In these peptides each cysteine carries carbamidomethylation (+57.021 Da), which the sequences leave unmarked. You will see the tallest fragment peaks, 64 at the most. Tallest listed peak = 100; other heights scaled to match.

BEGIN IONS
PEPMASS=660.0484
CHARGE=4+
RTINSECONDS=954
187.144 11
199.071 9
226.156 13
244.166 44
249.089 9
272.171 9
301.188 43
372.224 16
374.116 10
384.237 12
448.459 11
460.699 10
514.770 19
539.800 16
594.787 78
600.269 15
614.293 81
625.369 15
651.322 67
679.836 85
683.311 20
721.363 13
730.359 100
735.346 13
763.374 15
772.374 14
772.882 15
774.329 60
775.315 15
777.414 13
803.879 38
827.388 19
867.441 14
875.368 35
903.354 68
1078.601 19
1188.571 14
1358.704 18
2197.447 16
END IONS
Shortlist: {"GAVRDDCEQM(+15.99)TGLCSCRPGVAGPK": 0.99}
Elemental formula: C103H173N35O38S4; Calculated mass: 2636.1564 Da; Mass error: +3.1 ppm; Bond coverage: 14 of 23; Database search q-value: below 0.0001; From protein: Agrin (Agrn, A2ASQ1); Location: 748-771; Stretches of unproven order: G1-R4, S15-R17, P18-V20, P23-K24
Matched peaks:
* 226.16 = y2-18
* 244.17 = y2
* 249.09 = internal M(+15.99)T
* 301.19 = y3
* 372.22 = y4
* 384.24 = b4
* 514.77 = y10^2+
* 594.79 = y11^2+
* 614.29 = b6
* 625.37 = y7
* 651.32 = y12^2+
* 679.84 = y13^2+
* 721.36 = y14-18^2+
* 730.36 = y14^2+
* 774.33 = b7
* 803.88 = y15^2+
* 875.37 = a8
* 903.35 = b8
* 1188.57 = y11

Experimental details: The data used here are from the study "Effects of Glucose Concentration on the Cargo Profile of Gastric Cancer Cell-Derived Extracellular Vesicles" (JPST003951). Organism of origin: Mus musculus. Conditions of this sample: strain: GAN-KP gastric cancer cells; material: extracellular vesicles from conditioned medium. Proteins were subjected to digestion with trypsin. For these measurements the instrument was Q Exactive.